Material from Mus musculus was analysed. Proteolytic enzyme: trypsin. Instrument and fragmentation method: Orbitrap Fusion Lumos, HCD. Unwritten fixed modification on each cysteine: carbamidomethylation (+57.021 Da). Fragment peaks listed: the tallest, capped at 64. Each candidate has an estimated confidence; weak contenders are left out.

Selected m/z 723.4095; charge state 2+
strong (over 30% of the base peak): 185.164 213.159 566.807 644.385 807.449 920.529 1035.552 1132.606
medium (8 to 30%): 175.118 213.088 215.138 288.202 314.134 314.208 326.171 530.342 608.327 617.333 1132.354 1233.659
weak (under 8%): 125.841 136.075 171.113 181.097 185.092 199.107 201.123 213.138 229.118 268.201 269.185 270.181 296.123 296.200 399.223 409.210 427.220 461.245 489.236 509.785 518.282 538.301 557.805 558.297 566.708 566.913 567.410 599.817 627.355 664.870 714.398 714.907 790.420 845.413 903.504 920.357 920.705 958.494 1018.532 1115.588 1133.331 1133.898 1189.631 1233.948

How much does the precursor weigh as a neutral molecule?
In daltons, 1444.804, from (m/z − 1.00728) × 2.

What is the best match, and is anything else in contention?
VLTPDLYNK[+114.0429]LR 0.99

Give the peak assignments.
imm(Y) (136.075), int. TP-CO (171.113), y1 (175.118), int. TP-H2O (181.097), int. PD-CO (185.092), a2 (185.164), int. TP (199.107), int. DL-CO (201.123), int. PD (213.088), b2 (213.159), int. LT (215.138), int. DL (229.118), y2 (288.202), int. TPD-H2O (296.123), b3-H2O (296.200), int. TPD (314.134), b3 (314.208), int. PDL (326.171), int. LTPD (427.220), int. PDLY (489.236), y7(2+) (518.282), y3 (530.342), y8-H2O(2+) (557.805), y8-NH3(2+) (558.297), y8(2+) (566.807), y9-H2O(2+) (608.327), y9(2+) (617.333), y4-NH3 (627.355), y4 (644.385), y10-H2O(2+) (664.870), prec-H2O(2+) (714.398), prec-NH3(2+) (714.907), y5-NH3 (790.420), y5 (807.449), int. PDLYNK[+114.0429] (845.413), y6-NH3 (903.504), y6 (920.529), y7-NH3 (1018.532), y7 (1035.552), y8-NH3 (1115.588), y8 (1132.606), y9 (1233.659)